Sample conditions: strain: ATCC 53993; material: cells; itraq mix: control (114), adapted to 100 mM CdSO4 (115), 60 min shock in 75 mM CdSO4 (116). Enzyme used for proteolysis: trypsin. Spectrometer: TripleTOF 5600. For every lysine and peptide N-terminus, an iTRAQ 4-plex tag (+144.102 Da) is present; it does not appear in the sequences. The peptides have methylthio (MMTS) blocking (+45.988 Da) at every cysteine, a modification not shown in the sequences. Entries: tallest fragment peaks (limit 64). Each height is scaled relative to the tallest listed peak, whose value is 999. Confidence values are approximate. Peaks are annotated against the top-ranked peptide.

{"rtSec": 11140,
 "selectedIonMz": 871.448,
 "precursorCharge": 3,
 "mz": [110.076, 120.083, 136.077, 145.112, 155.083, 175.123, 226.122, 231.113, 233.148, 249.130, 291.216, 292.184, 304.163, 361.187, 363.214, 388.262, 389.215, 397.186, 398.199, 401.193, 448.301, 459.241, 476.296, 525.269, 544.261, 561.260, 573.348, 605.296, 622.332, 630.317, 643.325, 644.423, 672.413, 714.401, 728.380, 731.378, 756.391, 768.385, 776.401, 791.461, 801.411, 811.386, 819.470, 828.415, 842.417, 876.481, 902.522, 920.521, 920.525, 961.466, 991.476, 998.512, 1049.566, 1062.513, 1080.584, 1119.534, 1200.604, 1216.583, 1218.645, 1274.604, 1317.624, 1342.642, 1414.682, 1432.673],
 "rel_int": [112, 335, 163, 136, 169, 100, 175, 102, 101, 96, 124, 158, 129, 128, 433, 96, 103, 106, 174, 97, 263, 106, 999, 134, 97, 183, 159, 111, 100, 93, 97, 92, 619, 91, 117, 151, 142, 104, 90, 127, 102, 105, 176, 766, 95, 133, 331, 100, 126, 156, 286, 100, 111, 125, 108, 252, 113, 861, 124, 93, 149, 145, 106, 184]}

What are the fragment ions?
{"120.083": "immonium F", "136.077": "immonium Y", "304.163": "y2+", "363.214": "b2+", "448.301": "a3+", "476.296": "b3+", "561.260": "y5+", "573.348": "b4+", "644.423": "a5+", "672.413": "b5+", "731.378": "y7+", "811.386": "y8-NH3+", "819.470": "b6+", "828.415": "y8+", "902.522": "b7-H2O+", "920.525": "b7+", "991.476": "y9+", "1049.566": "b8-H2O+", "1062.513": "y10+", "1119.534": "y11+", "1216.583": "y12+", "1317.624": "y13+", "1432.673": "y14+"}

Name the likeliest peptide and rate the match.
FALPVFTFIDTPGAYPGIGAEER (confidence 99%)